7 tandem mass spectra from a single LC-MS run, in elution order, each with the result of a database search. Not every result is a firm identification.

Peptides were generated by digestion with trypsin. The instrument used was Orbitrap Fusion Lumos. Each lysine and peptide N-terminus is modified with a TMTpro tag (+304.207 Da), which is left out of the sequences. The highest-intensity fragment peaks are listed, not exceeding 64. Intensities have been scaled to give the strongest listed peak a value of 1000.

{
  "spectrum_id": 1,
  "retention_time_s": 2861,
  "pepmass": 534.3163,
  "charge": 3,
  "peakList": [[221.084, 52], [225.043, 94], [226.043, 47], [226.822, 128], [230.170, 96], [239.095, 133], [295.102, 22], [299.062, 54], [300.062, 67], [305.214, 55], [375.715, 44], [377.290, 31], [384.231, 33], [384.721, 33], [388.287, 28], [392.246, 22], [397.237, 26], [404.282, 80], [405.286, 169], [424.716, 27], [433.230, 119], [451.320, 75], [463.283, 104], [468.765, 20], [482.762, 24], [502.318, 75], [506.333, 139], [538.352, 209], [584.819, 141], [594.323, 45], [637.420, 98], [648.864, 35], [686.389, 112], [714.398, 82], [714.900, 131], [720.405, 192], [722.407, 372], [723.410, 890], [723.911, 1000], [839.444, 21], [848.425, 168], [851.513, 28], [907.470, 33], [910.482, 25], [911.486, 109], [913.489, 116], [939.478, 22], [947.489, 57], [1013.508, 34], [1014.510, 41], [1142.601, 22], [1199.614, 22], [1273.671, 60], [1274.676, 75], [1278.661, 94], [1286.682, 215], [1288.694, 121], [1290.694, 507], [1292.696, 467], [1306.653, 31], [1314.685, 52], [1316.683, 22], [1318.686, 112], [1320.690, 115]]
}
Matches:
  SAMRDVVSK (probable)
Explained peaks:
538.352: y2
848.425: b5-17
433.230: b5^2+
463.283: b2
637.420: y3
451.320: y1
947.489: b6-17
305.214: tag ion
594.323: b3
375.715: b4^2+
851.513: y5
424.716: b5-17^2+
482.762: b6^2+
392.246: b1

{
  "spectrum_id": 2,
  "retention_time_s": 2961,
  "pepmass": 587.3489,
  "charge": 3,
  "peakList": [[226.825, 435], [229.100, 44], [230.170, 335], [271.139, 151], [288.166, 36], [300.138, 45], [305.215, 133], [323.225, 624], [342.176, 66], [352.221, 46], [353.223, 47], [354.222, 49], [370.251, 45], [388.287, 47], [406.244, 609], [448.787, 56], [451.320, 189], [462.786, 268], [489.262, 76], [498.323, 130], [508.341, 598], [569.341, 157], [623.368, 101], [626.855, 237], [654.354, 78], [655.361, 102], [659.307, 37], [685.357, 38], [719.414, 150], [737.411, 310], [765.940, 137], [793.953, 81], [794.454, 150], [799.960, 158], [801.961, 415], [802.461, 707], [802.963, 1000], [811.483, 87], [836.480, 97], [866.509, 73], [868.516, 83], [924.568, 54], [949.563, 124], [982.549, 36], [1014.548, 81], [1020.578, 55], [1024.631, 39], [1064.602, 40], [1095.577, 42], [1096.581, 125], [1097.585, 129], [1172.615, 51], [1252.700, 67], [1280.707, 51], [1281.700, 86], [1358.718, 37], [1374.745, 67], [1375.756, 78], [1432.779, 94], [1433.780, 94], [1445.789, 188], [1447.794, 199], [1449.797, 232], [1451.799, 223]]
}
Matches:
  FVNILM[Oxidation]VDGK (probable)
Explained peaks:
508.341: y2
451.320: y1
305.215: tag ion
623.368: y3
1252.700: b8
1020.578: b6-18
982.549: y6

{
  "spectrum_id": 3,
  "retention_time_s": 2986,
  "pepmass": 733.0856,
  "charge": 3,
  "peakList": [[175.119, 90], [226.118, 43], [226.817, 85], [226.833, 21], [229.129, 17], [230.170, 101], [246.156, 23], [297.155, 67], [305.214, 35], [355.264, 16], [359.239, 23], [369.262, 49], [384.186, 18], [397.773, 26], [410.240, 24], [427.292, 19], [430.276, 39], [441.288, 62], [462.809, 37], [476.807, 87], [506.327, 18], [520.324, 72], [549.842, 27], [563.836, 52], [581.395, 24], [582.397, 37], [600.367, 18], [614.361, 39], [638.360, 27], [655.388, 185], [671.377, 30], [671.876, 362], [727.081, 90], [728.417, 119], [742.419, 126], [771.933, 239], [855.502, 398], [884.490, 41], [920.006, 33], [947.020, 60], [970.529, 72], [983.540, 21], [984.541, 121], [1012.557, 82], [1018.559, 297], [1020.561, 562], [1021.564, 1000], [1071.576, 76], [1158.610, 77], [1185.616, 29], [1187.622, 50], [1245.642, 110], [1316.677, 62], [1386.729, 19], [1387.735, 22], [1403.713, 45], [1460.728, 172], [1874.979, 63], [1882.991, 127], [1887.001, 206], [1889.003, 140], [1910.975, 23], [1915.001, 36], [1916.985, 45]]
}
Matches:
  KGSASSTDLSPQAIAR (confident)
Explained peaks:
855.502: y8
671.876: b8^2+
771.933: b10^2+
655.388: y6
1460.728: y15
742.419: y7
728.417: b9^2+
1245.642: y12
175.119: y1
727.081: parent-18^3+
476.807: b4^2+
1158.610: y11
1071.576: y10
970.529: y9
520.324: b5^2+
297.155: PQA internal
1316.677: y13
441.288: b3^2+
563.836: b6^2+
369.262: b1^2+
1403.713: y14
226.118: PQ internal
884.490: b12^2+
614.361: b7^2+
430.276: y4
305.214: tag ion
920.006: b13^2+
638.360: y6-17
397.773: b2^2+
410.240: PQAI internal
246.156: y2
359.239: y3
384.186: SPQA internal
229.129: y2-17

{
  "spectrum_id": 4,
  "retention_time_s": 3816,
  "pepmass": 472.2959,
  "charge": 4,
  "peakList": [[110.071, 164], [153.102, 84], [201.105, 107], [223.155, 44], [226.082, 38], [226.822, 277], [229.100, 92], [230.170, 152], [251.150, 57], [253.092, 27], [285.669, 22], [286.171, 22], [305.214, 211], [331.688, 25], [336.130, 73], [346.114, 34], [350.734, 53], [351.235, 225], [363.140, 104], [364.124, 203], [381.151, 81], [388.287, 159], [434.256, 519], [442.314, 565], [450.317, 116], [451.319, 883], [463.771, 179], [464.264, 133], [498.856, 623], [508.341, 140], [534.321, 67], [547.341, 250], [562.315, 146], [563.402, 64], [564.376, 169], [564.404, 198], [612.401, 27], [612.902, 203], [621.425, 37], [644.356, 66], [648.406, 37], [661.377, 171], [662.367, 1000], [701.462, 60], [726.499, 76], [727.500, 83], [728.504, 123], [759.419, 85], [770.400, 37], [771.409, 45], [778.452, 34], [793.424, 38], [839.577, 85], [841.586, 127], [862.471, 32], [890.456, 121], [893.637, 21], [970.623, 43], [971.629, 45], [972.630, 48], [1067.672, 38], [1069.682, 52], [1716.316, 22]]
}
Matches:
  ELDPMIKK (possible)
  ELDPMLKK (possible)
Leucine and isoleucine cannot be told apart here.
Explained peaks, taking the likeliest candidate:
662.367: b3
451.319: y1
498.856: y3^2+
442.314: y2^2+
434.256: b1
547.341: b2
305.214: tag ion
612.902: y5^2+
564.376: y4^2+
890.456: b5
201.105: PM-28 internal
229.100: PM internal
759.419: b4
644.356: b3-18
862.471: a5

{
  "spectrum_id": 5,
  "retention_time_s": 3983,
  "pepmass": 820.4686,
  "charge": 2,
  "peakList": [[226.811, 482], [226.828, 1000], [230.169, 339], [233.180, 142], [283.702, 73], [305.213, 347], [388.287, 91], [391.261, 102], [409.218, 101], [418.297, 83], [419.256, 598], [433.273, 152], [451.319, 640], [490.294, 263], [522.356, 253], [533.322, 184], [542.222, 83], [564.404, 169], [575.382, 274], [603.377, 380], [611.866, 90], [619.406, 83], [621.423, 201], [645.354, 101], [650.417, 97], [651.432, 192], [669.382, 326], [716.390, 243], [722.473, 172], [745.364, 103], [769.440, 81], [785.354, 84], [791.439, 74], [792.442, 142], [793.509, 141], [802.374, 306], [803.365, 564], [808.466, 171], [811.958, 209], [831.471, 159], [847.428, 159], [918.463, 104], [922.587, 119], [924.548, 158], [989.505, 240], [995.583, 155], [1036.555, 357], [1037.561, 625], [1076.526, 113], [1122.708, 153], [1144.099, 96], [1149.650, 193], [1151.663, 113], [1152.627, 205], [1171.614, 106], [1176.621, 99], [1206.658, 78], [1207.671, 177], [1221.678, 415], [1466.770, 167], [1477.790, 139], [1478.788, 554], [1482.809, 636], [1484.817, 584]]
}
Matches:
  NPEAMAASLK (confident)
Explained peaks:
451.319: y1
419.256: b1
1221.678: y9
305.213: tag ion
716.390: b4
989.505: b7
811.958: parent-17^2+
651.432: y3
722.473: y4
564.404: y2
847.428: b5
924.548: y6
995.583: y7
793.509: y5
1076.526: b8
1171.614: b9-18
918.463: b6
391.261: a1
645.354: b3
Apparently also in the isolation window: QGIPMPPAPGITR, 2+, precursor 819.97. Ions: b2 490.294, b3 603.377, y8 808.466, b5 831.471, y10 1036.555, y12 1206.658

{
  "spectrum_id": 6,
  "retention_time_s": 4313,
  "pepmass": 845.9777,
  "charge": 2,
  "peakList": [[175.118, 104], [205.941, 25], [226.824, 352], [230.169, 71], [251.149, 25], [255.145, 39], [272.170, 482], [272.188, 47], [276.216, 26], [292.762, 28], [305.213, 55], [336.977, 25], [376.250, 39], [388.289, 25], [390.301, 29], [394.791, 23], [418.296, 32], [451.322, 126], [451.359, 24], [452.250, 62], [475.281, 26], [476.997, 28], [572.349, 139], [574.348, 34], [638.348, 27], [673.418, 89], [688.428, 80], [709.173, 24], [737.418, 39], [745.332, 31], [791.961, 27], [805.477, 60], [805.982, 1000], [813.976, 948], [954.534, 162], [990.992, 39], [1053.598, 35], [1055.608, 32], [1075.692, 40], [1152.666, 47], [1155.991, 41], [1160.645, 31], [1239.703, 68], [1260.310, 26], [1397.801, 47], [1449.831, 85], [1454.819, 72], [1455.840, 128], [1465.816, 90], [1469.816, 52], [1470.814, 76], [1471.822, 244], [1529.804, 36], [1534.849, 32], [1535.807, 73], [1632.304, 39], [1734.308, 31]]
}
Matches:
  M[Oxidation]SVVPVADVLQGR (probable)
Explained peaks:
813.976: parent-64^2+
954.534: y9
572.349: y5
175.118: y1
673.418: b4-64
1239.703: y12
452.250: b1
305.213: tag ion
1152.666: y11
737.418: b4
1053.598: y10
574.348: b3-64
1055.608: b8-64
638.348: b3
475.281: b2-64

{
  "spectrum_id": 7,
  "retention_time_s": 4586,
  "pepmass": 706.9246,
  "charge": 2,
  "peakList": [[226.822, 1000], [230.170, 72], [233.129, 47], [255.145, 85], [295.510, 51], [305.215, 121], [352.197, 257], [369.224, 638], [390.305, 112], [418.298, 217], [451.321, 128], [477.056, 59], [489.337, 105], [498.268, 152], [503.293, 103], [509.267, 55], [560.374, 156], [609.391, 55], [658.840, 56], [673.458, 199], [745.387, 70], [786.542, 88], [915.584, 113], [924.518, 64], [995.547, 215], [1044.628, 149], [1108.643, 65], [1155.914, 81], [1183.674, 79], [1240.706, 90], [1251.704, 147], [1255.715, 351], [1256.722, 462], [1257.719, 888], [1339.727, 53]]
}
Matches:
  IAAILEEPPR (probable)
  LAAILEEPPR (unlikely)
Leucine and isoleucine cannot be told apart here.
Explained peaks, taking the likeliest candidate:
369.224: y3
352.197: y3-17
418.298: b1
995.547: y9
673.458: b4
560.374: b3
498.268: y4
1044.628: b7
305.215: tag ion
915.584: b6
390.305: a1
489.337: b2
786.542: b5
255.145: y2-17
924.518: y8